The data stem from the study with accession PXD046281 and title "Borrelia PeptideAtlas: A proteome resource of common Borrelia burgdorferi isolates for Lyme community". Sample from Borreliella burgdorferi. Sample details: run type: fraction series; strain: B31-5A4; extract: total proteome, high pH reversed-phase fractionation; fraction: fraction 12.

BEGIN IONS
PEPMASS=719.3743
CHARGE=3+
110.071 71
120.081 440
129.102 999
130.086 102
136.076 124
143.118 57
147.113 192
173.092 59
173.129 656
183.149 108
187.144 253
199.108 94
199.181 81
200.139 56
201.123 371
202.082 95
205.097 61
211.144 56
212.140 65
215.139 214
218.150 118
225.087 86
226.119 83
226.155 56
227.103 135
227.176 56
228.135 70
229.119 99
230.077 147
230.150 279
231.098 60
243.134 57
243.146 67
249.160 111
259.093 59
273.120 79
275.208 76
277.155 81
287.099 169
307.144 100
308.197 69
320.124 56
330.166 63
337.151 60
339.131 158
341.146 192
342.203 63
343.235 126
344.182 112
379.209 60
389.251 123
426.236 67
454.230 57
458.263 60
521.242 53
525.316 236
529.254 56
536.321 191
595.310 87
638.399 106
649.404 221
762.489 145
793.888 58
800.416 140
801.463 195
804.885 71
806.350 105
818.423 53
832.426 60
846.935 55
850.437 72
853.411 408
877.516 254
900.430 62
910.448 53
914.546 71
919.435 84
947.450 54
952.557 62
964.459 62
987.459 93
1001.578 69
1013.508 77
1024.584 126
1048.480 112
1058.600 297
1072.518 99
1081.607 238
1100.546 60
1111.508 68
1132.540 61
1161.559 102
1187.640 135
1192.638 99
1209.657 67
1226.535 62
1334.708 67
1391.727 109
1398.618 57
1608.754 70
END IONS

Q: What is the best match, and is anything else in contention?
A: TKIDLNDM(+15.99)QGFDILFNKK
Confidence: 0.99
Runners-up: n/a

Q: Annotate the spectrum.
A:
immonium F	120.081
y1-H2O	129.102
y1-NH3	130.086
y1	147.113
b2-H2O	212.140
b2	230.150
y2	275.208
int. GFD	320.124
int. IDL	342.203
b3	343.235
y3	389.251
b4	458.263
b9-H2O^2+	529.254
y4	536.321
y5	649.404
y6	762.489
b7	800.416
y7	877.516
b8	947.450
y8	1024.584
y9	1081.607
b10	1132.540
y10-NH3	1192.638
y10	1209.657

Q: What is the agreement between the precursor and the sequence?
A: By calculation the m/z is 719.3734, which means an error of +1.3 ppm.